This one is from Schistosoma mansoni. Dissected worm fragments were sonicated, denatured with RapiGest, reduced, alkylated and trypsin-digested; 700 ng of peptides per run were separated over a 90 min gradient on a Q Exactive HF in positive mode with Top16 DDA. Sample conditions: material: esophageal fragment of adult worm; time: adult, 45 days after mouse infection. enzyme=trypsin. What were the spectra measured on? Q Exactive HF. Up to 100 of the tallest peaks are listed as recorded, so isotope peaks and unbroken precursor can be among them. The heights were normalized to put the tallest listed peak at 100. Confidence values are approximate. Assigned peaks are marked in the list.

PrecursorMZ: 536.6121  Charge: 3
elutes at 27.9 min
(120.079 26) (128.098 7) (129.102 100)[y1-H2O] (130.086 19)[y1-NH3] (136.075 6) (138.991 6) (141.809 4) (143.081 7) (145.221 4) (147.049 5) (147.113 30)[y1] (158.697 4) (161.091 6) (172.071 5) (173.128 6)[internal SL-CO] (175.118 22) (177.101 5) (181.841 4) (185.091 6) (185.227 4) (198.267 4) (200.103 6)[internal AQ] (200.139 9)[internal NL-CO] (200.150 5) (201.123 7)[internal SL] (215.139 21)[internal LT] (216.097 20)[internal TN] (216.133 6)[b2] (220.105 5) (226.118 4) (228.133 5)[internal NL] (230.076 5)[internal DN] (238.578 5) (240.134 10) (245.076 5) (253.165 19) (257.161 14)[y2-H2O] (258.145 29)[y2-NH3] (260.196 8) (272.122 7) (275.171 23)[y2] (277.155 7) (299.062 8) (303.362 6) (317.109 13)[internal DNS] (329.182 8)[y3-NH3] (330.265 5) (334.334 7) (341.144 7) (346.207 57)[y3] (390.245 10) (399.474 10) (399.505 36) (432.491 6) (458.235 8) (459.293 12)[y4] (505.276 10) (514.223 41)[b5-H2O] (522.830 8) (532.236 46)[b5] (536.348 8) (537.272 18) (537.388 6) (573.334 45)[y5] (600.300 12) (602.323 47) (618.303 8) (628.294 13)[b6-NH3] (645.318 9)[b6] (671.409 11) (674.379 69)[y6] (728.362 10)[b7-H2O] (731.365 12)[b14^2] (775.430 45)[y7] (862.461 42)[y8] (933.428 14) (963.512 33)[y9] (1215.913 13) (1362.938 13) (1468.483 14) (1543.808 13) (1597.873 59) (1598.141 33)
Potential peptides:
1) SKDNSLTSTTNLAQK (confidence 99%)
Mods: none | Monoisotopic mass: 1606.8162 Da | Share of listed intensity explained: 56% | From protein: LIM zinc-binding domain-containing protein (A0A3Q0KKZ5) | Location: 18-32 | Taxon: Schistosoma mansoni | Measured neutral mass: 1606.814 Da | Residues the ladder does not order: S1-K2, D3-S5